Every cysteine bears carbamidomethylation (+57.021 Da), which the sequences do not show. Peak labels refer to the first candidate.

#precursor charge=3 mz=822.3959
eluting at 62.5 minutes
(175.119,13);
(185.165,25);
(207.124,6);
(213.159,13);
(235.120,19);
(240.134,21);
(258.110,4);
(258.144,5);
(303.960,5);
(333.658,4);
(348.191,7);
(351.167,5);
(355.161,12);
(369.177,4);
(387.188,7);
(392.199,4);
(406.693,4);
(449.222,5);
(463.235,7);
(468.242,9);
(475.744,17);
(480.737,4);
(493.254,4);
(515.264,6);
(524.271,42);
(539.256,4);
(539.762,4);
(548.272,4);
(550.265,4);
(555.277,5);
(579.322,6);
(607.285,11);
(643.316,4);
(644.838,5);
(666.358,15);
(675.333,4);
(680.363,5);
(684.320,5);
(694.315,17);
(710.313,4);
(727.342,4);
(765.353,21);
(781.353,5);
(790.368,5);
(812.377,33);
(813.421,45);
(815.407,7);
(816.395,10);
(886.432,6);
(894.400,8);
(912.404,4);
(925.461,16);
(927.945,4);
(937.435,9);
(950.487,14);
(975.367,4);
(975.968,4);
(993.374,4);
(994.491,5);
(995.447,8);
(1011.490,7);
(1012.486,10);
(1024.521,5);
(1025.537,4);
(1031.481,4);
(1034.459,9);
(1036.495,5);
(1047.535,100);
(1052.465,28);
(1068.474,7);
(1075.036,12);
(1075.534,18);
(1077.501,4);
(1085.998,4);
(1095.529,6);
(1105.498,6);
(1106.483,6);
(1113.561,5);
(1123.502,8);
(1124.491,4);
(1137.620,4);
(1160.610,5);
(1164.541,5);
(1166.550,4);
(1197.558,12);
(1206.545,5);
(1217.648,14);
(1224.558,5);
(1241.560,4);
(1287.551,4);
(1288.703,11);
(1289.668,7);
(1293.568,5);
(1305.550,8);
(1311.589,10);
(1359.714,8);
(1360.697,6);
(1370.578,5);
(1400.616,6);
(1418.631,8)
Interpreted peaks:
175.119,y_1
579.322,y_5
666.358,y_6
813.421,y_7
950.487,y_8
475.744,y_8^2
1047.535,y_9
524.271,y_9^2
1160.610,y_10
1217.648,y_11
644.838,y_12^2
1359.714,y_13
680.363,y_13^2
975.968,y_18^2
258.144,b_2
387.188,b_3
993.374,b_8
1305.550,b_12
1418.631,b_13
515.264,y_9-H2O^2
1031.481,y_19-NH3^2
1095.529,y_20-H2O^2
240.134,b_2-H2O
369.177,b_3-H2O
975.367,b_8-H2O
1287.551,b_12-H2O
1400.616,b_13-H2O
816.395,parent-H2O^3
207.124,internal PH-CO
235.120,internal PH
258.110,internal EQ
ID: EKEQCCASLAAGLPHFSSGLFR - 0.99
Molecular formula: C106H165N31O33S2
Theoretical neutral mass: 2464.1627 Da
Matched intensity: 44%
Bond coverage: 14 of 21
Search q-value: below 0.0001
Source protein: Glycogen debranching enzyme (Agl, F8VPN4)
Residues: 1076-1097
Species: Mus musculus
Order taken from the database: E1-K2, C5-S8, S18-F21

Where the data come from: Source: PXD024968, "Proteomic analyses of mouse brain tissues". Biological source: Mus musculus. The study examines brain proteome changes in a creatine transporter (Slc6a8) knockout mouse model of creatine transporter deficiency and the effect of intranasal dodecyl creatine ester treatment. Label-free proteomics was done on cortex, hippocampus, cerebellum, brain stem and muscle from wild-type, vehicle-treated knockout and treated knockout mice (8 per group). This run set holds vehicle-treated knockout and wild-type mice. Proteins were proteolysed with trypsin. For these measurements the instrument was Q Exactive HF and fragmentation was done by HCD.